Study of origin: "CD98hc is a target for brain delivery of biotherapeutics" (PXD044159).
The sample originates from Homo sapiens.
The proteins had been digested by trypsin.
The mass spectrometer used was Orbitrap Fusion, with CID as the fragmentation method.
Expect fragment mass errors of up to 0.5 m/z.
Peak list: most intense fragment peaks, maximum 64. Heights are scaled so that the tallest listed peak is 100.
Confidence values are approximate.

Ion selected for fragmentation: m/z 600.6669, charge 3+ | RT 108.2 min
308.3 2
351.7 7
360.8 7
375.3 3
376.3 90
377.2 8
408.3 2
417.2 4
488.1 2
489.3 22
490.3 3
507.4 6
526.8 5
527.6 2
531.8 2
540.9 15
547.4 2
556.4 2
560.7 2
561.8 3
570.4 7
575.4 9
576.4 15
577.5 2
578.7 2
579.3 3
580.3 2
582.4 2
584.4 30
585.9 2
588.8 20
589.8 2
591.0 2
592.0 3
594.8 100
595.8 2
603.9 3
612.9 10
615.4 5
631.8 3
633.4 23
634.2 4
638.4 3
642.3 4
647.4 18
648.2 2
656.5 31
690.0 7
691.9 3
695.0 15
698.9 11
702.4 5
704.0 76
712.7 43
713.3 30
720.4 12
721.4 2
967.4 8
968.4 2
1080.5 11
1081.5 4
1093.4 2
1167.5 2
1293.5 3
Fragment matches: 376.3 y1, 489.3 y2, 576.4 y3, 633.4 y4, 720.4 y5, 360.8 y5^2+, 967.4 b8, 1080.5 b9, 540.9 b9^2+, 1167.5 b10, 584.4 b10^2+, 612.9 b11^2+, 656.5 b12^2+, 712.7 b13^2+, 615.4 y4-H2O, 702.4 y5-H2O, 691.9 y11-H2O^2+, 531.8 b9-H2O^2+, 575.4 b10-H2O^2+, 647.4 b12-H2O^2+, 704.0 b13-H2O^2+, 594.8 parent-H2O^3+, 377.2 y1 isotope, 490.3 y2 isotope, 577.5 y3 isotope, 634.2 y4 isotope, 721.4 y5 isotope, 968.4 b8 isotope, 1081.5 b9 isotope
ID: YVHYFSGLLSGSIK[TMT6plex]
Assignment confidence: probable, 85%
Modified residues: a TMT 6/10/11-plex tag on K14
Formula: C83[13C]4H131N18[15N]O22
Precursor error: -1.8 ppm
Bonds covered: 6 of 13
From protein: Tensin-1 (TNS1, Q9HBL0)
Organism: Homo sapiens
Neutral mass: 1798.979 Da
Order not fixed by the main ion series: Y1-L8